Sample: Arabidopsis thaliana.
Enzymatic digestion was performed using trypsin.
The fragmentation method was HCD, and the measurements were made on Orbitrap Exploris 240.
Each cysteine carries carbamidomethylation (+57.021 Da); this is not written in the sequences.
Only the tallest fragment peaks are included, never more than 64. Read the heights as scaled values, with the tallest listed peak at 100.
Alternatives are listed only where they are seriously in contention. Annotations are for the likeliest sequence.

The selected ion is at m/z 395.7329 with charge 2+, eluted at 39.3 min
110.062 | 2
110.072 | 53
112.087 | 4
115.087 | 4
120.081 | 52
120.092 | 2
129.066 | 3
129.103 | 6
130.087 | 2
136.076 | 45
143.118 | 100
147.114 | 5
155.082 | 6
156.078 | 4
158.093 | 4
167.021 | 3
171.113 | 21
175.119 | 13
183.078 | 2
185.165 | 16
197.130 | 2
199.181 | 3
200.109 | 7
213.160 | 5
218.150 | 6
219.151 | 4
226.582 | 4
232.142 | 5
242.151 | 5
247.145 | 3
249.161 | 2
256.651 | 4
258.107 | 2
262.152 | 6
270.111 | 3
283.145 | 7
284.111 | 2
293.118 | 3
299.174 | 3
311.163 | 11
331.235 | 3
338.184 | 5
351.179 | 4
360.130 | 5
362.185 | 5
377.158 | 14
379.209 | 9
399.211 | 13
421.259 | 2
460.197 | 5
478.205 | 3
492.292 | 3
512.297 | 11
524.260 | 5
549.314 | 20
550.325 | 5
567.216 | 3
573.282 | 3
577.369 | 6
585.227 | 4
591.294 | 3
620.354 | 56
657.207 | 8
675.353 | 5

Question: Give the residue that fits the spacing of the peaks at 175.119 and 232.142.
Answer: The peaks are 57.023 apart, matching glycine (G) with residue mass 57.021.

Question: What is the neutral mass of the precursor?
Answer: 789.451 Da, from (m/z − 1.00728) × 2.

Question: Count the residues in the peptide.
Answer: Number of residues: 8.

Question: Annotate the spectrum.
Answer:
y1 175.12
y2 232.14
y3 379.21
y4 492.29
y5 549.31
y6 620.35
b2 171.11
b3 242.15
b4 299.17
y1-NH3 158.09
y3-NH3 362.19
a2 143.12
int AG 129.07
immonium R-NH3 112.09
immonium F 120.08

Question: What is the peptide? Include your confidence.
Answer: GIAGLFGR - 0.99

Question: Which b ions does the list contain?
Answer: b2, b3 and b4.

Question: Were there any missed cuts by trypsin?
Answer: It has none.

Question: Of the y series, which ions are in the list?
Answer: y1, y2, y3, y4, y5 and y6.

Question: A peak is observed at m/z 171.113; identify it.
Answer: The peak at m/z 171.113 is assigned to b2, which represents the first 2 residues (GI), charge 1+.